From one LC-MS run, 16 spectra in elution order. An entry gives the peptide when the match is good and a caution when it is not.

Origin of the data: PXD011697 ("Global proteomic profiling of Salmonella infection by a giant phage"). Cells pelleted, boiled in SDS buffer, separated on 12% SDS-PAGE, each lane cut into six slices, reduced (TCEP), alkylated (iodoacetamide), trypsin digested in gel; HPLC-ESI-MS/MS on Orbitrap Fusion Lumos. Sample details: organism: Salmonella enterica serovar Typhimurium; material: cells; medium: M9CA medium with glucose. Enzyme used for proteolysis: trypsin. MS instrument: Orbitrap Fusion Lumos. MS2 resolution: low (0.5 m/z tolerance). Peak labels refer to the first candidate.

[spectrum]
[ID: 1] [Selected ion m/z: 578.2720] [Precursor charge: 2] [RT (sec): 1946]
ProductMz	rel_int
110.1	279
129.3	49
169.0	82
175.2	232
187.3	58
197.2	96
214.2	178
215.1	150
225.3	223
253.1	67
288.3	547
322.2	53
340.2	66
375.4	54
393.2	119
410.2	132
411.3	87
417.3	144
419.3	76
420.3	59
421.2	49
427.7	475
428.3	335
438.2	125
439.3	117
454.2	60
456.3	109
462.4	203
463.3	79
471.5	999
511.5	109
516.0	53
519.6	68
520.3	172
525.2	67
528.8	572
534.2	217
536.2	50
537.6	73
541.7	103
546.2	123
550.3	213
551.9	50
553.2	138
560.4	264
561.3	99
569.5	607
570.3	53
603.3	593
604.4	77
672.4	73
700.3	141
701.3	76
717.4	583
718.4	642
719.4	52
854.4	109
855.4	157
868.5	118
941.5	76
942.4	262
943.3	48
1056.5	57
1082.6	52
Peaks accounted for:
175.2 y1 +R
288.3 y2 +L
417.3 y3 +E
546.2 y4 +E
603.3 y5 +G
717.4 y6 +N
854.4 y7 +H
427.7 y7++
941.5 y8 +S
471.5 y8++
1056.5 y9 +D
528.8 y9++
215.1 b2 +VD
439.3 b4 +SH
553.2 b5 +N
868.5 b8 +GEE
700.3 y6-NH3
462.4 y8-H2O++
197.2 b2-H2O
536.2 b5-NH3
525.2 a5
569.5 precursor-H2O++
110.1 imm(H)
604.4 y5 iso1
701.3 y6-NH3 iso1
Proposed peptides:
1) VDSHNGEELR, 0.99
Order not fixed by the main ion series: none

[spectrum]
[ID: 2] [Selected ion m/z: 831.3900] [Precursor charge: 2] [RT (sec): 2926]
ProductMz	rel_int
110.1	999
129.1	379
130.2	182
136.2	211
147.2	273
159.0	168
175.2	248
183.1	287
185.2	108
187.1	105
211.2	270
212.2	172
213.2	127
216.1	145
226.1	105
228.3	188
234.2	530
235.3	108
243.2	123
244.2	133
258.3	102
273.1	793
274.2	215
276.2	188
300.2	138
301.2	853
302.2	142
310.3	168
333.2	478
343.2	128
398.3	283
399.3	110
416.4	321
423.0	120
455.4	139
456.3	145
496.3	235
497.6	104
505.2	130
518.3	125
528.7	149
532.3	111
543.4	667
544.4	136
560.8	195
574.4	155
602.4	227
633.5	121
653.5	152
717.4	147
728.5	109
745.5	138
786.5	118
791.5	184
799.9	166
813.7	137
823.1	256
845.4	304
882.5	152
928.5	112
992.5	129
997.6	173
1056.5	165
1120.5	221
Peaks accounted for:
147.2 y1 +K
234.2 y2 +S
333.2 y3 +V
543.4 y5 +PL
301.2 b2 +HY
416.4 b3 +D
602.4 b4 +W
129.1 y1-H2O
216.1 y2-H2O
653.5 y6-H2O
928.5 y9-H2O
398.3 b3-H2O
273.1 a2
574.4 a4
136.2 imm(Y)
159.0 imm(W)
544.4 y5 iso1
Proposed peptides:
1) HYDWNGAM[Oxidation]QPLVSK, 0.99
Order not fixed by the main ion series: H1-Y2, N5-Q9, P10-L11

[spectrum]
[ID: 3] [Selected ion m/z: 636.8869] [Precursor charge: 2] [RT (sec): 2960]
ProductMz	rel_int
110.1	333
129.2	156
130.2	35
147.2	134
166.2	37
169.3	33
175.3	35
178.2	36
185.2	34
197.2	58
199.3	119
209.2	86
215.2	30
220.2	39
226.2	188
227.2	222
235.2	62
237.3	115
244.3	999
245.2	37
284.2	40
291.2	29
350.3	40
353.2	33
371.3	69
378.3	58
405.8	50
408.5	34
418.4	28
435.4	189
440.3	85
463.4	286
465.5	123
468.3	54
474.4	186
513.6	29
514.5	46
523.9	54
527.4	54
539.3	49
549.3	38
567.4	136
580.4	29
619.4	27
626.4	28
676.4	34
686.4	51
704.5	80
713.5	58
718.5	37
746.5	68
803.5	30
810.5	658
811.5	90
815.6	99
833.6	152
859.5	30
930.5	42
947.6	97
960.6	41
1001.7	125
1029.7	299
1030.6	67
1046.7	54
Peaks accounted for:
147.2 y1 +K
244.3 y2 +P
440.3 y4 +PV
527.4 y5 +S
626.4 y6 +V
713.5 y7 +S
810.5 y8 +P
405.8 y8++
947.6 y9 +H
474.4 y9++
1046.7 y10 +V
523.9 y10++
580.4 y11++ +L
227.2 b2 +LL
463.4 b4 +VH
746.5 b7 +PSV
833.6 b8 +S
1029.7 b10 +PV
129.2 y1-H2O
226.2 y2-H2O
465.5 y9-H2O++
209.2 b2-H2O
815.6 b8-H2O
199.3 a2
435.4 a4
718.5 a7
1001.7 a10
110.1 imm(H)
811.5 y8 iso1
1030.6 b10 iso1
Proposed peptides:
1) LLVHPSVSPVPK, 0.99
Order not fixed by the main ion series: P9-V10

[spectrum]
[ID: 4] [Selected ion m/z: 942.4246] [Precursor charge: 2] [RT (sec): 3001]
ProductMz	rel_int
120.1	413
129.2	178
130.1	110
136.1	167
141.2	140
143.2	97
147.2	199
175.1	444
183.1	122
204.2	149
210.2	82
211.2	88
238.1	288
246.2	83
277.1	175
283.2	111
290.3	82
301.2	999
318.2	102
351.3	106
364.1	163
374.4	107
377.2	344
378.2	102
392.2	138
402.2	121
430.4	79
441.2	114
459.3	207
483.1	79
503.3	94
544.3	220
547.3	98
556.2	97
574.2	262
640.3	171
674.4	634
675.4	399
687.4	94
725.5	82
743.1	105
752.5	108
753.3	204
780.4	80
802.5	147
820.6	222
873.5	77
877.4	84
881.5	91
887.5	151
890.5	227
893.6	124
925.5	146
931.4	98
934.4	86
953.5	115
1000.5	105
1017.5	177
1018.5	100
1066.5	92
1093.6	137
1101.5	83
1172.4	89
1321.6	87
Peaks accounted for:
175.1 y1 +R
377.2 y3 +SD
674.4 y6 +PTV
802.5 y7 +Q
1017.5 y9 +SQ
318.2 b3 +GLF
544.3 b5-H2O
143.2 a2
290.3 a3 or y2
120.1 imm(F)
378.2 y3 iso1
1018.5 y9 iso1
Proposed peptides:
1) GLFEDSAM[Oxidation]SQQPTVSDR, 0.90
Order not fixed by the main ion series: G1-F3, E4-M8, S9-Q10, P12-V14, S15-D16

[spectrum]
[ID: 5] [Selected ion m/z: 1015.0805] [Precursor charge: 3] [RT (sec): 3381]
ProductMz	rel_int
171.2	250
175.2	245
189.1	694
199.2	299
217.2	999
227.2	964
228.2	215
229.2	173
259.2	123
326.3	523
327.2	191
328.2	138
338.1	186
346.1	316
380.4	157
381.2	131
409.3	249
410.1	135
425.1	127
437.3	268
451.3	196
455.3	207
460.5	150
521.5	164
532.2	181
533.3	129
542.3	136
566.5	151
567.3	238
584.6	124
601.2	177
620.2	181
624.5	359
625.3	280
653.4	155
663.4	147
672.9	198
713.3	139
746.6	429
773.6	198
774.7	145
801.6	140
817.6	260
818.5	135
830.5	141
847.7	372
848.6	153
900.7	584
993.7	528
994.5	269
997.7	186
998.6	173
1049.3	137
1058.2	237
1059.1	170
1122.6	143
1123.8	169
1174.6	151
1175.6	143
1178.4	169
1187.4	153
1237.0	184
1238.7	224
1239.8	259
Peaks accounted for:
175.2 y1 +R
817.6 y6
409.3 y6++
624.5 y10++
746.6 y12++ +ED
847.7 y14++ +SD
993.7 y16++ +YE
1058.2 y17++ +E
1122.6 y18++ +E
1187.4 y19++ +E
1237.0 y20++ +V
217.2 b2 +SE
346.1 b3 +E
199.2 b2-H2O
653.4 b6-H2O
189.1 a2
818.5 y6 iso1
Proposed peptides:
1) SEEPEVEEEYESDEDDTVDEERVER, 0.99
Order not fixed by the main ion series: S1-E2, P4-E5, Y10-E11, S12-D13, E14-D15, D16-D19, E20-E24

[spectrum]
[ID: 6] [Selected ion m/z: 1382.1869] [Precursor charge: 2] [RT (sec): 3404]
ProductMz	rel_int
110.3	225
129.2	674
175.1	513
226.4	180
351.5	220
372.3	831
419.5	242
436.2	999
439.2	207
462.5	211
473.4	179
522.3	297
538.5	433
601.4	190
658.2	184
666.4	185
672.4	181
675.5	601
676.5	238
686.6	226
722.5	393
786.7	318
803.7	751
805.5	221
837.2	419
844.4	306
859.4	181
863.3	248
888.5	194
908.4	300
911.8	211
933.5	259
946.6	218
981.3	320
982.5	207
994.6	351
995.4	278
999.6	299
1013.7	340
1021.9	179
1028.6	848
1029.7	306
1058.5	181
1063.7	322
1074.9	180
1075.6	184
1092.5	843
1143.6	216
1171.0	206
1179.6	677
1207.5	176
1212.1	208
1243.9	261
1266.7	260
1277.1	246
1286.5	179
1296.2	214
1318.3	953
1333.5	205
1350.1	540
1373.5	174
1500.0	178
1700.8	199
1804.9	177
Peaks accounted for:
175.1 y1 +R
436.2 y3 +M[Oxidation]N
837.2 y7
908.4 y8 +A
1092.5 y10 +AL
1207.5 y11 +D
1700.8 y16
981.3 y18++ +M[Oxidation]L
439.2 b4
538.5 b5 +V
675.5 b6 +H
803.7 b7 +Q
1063.7 b9 +M[Oxidation]L
722.5 b13++
1075.6 y10-NH3
1266.7 y23-H2O++
933.5 b8-NH3
1373.5 precursor-H2O++
110.3 imm(H)
676.5 b6 iso1
Proposed peptides:
1) NVKPVHQM[Oxidation]LHSVGLDALATANDM[Oxidation]NR, 0.99
Order not fixed by the main ion series: N1-P4, M8-L9, H10-G13, A16-L17, T19-D22, M23-N24

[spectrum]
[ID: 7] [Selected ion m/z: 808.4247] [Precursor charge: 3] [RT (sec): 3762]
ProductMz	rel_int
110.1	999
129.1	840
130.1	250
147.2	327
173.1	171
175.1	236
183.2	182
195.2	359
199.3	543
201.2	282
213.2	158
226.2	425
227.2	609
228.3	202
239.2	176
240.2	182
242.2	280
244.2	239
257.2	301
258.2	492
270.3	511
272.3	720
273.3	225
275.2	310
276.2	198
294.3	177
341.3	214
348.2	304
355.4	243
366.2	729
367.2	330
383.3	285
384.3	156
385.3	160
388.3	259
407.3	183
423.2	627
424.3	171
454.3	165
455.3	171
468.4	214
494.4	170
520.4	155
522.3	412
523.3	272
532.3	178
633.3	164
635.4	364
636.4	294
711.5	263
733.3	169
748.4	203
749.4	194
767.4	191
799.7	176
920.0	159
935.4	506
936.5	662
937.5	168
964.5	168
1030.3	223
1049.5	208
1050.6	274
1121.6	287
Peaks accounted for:
147.2 y1 +K
275.2 y2 +Q
388.3 y3 +L
244.2 y4++ +V
366.2 b3 +DIH
423.2 b4 +G
522.3 b5 +V
635.4 b6 +L
748.4 b7 +L
767.4 b14++
129.1 y1-H2O
257.2 y2-H2O
258.2 y2-NH3
348.2 b3-H2O
201.2 a2
110.1 imm(H)
424.3 b4 iso1
Proposed peptides:
1) DIHGVLLLDKPQGM[Oxidation]SSNDVLQK, 0.90
Order not fixed by the main ion series: D1-H3, L8-M14, S15-D18

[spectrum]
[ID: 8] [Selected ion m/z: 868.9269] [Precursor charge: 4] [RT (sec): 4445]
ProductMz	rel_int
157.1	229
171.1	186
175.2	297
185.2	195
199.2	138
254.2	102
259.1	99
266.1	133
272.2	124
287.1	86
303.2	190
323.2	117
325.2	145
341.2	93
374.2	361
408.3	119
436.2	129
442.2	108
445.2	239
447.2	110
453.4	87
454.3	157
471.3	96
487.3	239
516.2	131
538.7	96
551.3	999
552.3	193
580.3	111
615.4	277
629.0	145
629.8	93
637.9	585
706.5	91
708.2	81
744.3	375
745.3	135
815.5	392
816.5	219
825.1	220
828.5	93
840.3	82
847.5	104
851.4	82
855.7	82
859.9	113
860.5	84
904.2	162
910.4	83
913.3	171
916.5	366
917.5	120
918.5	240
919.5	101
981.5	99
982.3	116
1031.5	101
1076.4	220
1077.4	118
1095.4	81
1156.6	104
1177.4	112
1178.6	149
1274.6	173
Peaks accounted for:
175.2 y1 +R
303.2 y2 +Q
374.2 y3 +A
487.3 y4 +L
615.4 y5 +Q
744.3 y6 +E
815.5 y7 +A
408.3 y7++
916.5 y8 +T
1076.4 y9 +C[Carbamidomethyl]
1274.6 y11 +PT
637.9 y11++
185.2 b2 +AL
272.2 b3 +S
471.3 b5 +AQ
828.5 b9
825.1 b16++
254.2 b3-H2O
325.2 b4-H2O
157.1 a2 or y1-H2O
913.3 y17++ or b18-H2O++
745.3 y6 iso1
816.5 y7 iso1
917.5 y8 iso1
1077.4 y9 iso1
Proposed peptides:
1) ALSAQSAQALADHQQQPPAGLDPTC[Carbamidomethyl]TAEQLAQR, 0.99
Order not fixed by the main ion series: A1-L2, A4-Q5, S6-A9, L10-Q16, P17-D22, P23-T24

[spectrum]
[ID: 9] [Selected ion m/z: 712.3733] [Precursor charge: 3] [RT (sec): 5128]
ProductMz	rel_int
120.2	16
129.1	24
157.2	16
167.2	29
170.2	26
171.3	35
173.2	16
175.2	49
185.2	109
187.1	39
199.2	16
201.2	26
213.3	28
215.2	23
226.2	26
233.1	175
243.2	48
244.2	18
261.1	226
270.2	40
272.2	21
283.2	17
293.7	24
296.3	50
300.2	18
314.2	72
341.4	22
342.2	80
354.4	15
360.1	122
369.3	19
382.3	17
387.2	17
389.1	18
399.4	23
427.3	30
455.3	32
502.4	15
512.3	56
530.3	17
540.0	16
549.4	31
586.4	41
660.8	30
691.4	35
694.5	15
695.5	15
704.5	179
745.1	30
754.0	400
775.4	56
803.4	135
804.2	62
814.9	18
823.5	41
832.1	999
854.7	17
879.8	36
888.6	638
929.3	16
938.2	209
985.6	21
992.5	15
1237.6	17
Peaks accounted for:
175.2 y1 +R
549.4 y4 +FIN
775.4 y6 +PE
660.8 y10++
704.5 y11++ +S
754.0 y12++ +V
803.4 y13++ +V
832.1 y14++ +G
888.6 y15++ +L
938.2 y16++ +V
261.1 b2 +EM
360.1 b3 +V
272.2 y2-NH3
243.2 b2-H2O
342.2 b3-H2O
455.3 b4-H2O
512.3 b5-H2O
233.1 a2
Proposed peptides:
1) EMVLGVVSQNFRPEFINR, 0.99
Order not fixed by the main ion series: E1-M2, Q9-R12, P13-E14, F15-N17

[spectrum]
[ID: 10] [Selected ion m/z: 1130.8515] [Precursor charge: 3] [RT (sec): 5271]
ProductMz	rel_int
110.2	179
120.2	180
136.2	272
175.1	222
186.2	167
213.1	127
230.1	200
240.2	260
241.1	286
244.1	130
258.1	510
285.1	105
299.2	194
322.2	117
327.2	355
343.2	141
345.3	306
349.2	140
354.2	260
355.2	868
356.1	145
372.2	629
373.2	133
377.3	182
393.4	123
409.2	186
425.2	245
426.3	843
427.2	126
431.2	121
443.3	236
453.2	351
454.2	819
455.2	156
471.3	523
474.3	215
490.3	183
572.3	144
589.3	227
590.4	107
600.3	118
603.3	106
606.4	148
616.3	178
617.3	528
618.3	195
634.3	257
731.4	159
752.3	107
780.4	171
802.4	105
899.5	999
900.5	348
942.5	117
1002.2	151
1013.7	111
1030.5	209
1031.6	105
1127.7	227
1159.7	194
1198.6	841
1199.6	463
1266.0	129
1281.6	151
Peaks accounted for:
175.1 y1 +R
345.3 y3 +GI
474.3 y4 +E
603.3 y5 +E
731.4 y7 +GA
802.4 y8 +A
899.5 y9 +P
1030.5 y10 +M
1198.6 y12 +PA
1002.2 y18++
1159.7 y21++ +TTL
258.1 b2 +QE
372.2 b3 +N
471.3 b4 +V
634.3 b5 +Y
327.2 y3-H2O
240.2 b2-H2O
241.1 b2-NH3
354.2 b3-H2O
453.2 b4-H2O
454.2 b4-NH3
616.3 b5-H2O
617.3 b5-NH3
780.4 b6-NH3
942.5 b7-H2O
230.1 a2
443.3 a4
110.2 imm(H)
136.2 imm(Y)
373.2 b3 iso1
455.2 b4-NH3 iso1
618.3 b5-NH3 iso1
900.5 y9 iso1
1031.6 y10 iso1
1199.6 y12 iso1
Proposed peptides:
1) QENVYYYITTLNENYHM[Oxidation]PAMPAGAEEGIR, 0.99
Order not fixed by the main ion series: Q1-E2, Y6-I8, T9-L11, N12-M17, P18-A19, G23-A24, G27-I28

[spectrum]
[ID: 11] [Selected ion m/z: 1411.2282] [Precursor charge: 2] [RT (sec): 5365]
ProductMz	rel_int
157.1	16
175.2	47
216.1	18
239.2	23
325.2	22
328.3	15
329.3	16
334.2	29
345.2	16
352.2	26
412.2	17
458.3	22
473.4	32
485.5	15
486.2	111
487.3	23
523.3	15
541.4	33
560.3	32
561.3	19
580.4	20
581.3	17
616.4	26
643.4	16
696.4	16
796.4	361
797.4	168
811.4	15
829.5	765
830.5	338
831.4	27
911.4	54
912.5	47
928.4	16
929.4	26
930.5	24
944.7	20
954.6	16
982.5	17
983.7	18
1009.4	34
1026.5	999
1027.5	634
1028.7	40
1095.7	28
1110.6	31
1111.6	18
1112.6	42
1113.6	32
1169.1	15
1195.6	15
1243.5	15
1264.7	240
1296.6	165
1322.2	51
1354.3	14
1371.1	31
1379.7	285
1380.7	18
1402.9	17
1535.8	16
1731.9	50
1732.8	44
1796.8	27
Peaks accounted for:
175.2 y1 +R
345.2 y3 +LG
473.4 y4 +Q
560.3 y5 +S
829.5 y8 +GVI
944.7 y9 +D
1112.6 y11 +PA
1296.6 y24++
486.2 b4
911.4 b8
1026.5 b9 +D
157.1 y1-H2O
1009.4 b9-NH3
458.3 a4
487.3 b4 iso1
830.5 y8 iso1
1027.5 b9 iso1
1113.6 y11 iso1
Proposed peptides:
1) DDVRPLNTDPNILVM[Oxidation]PADGVISQLGR, 0.90
Order not fixed by the main ion series: V3-R4, P5-T8, P10-M15, P16-A17, G19-I21, L24-G25

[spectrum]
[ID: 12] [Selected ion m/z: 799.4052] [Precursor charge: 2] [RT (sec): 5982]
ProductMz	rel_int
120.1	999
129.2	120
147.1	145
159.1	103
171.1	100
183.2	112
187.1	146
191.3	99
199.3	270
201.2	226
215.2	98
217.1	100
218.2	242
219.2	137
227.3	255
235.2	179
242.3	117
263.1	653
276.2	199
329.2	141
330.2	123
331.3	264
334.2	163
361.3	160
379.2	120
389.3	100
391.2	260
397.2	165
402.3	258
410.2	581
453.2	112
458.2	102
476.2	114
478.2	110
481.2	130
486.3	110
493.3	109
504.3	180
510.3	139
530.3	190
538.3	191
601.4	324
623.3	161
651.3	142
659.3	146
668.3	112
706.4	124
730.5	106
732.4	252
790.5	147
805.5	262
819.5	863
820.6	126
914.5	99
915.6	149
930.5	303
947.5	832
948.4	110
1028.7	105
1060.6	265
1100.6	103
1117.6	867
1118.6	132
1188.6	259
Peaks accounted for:
147.1 y1 +K
218.2 y2 +A
331.3 y3 +L
402.3 y4 +A
530.3 y5 +Q
601.4 y6 +A
732.4 y7 +M
819.5 y8 +S
947.5 y9 +Q
1060.6 y10 +L
1117.6 y11 +G
1188.6 y12 +A
668.3 y13++ +F
263.1 b2 +FD
410.2 b3 +F
481.2 b4 +A
538.3 b5 +G
651.3 b6 +L
129.2 y1-H2O
930.5 y9-NH3
1100.6 y11-NH3
235.2 a2
453.2 a4
510.3 a5
623.3 a6
790.5 precursor-H2O++
820.6 y8 iso1
948.4 y9 iso1
1118.6 y11 iso1
Proposed peptides:
1) FDFAGLQSMAQALAK, 0.99
Order not fixed by the main ion series: F1-D2

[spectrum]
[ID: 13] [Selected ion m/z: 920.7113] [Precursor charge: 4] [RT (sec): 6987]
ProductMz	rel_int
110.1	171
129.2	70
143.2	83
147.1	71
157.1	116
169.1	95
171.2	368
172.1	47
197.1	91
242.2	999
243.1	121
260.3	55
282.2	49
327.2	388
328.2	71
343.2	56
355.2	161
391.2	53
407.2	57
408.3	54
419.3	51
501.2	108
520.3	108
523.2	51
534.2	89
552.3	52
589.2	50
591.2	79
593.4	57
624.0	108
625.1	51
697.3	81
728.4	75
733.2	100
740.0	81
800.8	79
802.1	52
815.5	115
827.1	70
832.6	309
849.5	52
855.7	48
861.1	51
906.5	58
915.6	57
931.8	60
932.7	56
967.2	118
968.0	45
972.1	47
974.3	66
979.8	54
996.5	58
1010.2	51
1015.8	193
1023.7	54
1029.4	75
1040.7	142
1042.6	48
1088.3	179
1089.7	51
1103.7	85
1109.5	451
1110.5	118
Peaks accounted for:
147.1 y1 +K
260.3 y2 +L
407.2 y3 +M[Oxidation]
520.3 y4 +L
728.4 y6 +HA
815.5 y7 +S
1042.6 y9 +NL
967.2 y17++
740.0 y19+++ +HF
1015.8 y26+++
171.2 b2 +VA
242.2 b3 +A
355.2 b4 +I
523.2 b6 +PA
143.2 a2
327.2 a4
1040.7 y18++ or b19++
110.1 imm(H)
Proposed peptides:
1) VAAIPALHDVSEFIHFAC[Carbamidomethyl]TSEDINNLSHALM[Oxidation]LK, 0.99
Order not fixed by the main ion series: V1-A2, P5-A6, H8-I14, H15-F16, A17-N24, N25-L26, H28-A29

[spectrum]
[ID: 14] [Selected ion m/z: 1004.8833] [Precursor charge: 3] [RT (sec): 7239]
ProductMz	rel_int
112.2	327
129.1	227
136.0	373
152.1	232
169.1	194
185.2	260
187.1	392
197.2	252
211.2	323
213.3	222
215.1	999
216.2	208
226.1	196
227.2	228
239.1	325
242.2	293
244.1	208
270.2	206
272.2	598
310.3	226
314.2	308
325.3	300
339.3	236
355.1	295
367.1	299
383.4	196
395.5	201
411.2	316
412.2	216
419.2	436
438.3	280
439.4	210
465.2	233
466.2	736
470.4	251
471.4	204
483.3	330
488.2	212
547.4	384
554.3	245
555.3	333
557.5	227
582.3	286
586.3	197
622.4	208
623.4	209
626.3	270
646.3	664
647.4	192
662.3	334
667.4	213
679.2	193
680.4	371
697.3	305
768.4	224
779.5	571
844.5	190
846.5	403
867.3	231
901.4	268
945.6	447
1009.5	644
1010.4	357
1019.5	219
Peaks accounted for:
272.2 y2 +PR
419.2 y3 +M[Oxidation]
547.4 y4 +Q
646.3 y5 +V
846.5 y7 +SI
1009.5 y8 +Y
1019.5 y19++
215.1 b2 +TL
314.2 b3 +V
411.2 b4 +P
623.4 b6 +VL
680.4 b7 +G
779.5 b8 +V
187.1 a2
136.0 imm(Y)
647.4 y5 iso1
1010.4 y8 iso1
Proposed peptides:
1) TLVPVLGVPVQSAALSGVDSLYSIVQM[Oxidation]PR, 0.90
Order not fixed by the main ion series: T1-L2, V5-L6, P9-V10, Q11-L21, S23-I24, P28-R29

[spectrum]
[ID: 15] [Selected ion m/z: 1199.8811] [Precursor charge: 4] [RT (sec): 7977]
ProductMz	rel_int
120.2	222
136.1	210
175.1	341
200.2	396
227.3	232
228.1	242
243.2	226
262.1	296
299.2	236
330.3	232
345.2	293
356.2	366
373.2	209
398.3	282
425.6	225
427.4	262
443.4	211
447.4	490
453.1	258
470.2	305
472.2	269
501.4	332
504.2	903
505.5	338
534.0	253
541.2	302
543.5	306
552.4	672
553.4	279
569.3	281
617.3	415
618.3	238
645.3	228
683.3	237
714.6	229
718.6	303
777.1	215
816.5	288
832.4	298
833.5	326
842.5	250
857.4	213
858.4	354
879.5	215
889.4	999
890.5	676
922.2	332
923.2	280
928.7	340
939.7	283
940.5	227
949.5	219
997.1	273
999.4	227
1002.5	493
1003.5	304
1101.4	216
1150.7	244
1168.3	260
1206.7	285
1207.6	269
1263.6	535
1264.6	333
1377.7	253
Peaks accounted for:
175.1 y1 +R
552.4 y9++
1377.7 y21++
858.4 b9
373.2 y3-H2O
472.2 b5 or y4-H2O
136.1 imm(Y)
Proposed peptides:
1) GVTTLVVTSGEMLQQLWSLIPQWYREQWLLHC[Carbamidomethyl]RVVVVSER, 0.60

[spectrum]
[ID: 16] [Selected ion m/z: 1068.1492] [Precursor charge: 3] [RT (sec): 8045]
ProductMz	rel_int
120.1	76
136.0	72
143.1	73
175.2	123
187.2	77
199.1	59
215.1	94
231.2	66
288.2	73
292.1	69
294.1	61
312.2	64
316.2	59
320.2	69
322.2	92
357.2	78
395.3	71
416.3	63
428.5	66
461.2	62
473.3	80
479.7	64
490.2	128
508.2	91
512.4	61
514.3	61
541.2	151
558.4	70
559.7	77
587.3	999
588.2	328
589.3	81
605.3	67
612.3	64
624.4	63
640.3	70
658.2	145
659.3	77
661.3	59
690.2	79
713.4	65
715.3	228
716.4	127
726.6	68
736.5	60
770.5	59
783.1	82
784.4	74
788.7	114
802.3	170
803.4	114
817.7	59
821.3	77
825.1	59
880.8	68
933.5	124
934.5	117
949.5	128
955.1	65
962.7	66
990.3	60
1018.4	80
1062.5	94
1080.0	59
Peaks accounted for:
175.2 y1 +R
322.2 y2 +F
490.2 y4 +PA
587.3 y5 +P
715.3 y7 +GA
802.3 y8 +S
933.5 y9 +M
1062.5 y10 +E
784.4 y8-H2O
199.1 b2-H2O
312.2 b3-H2O
541.2 b5-H2O
658.2 b6 or y6
120.1 imm(F)
588.2 y5 iso1
716.4 y7 iso1
803.4 y8 iso1
Proposed peptides:
1) ESLNDVM[Oxidation]AELGM[Oxidation]TEGFDVGLEMSGAPPAFR, 0.75
2) ESLNDVM[Oxidation]AELGMTEGFDVGLEM[Oxidation]SGAPPAFR, 0.10
Too few site-determining ions to place the modification firmly.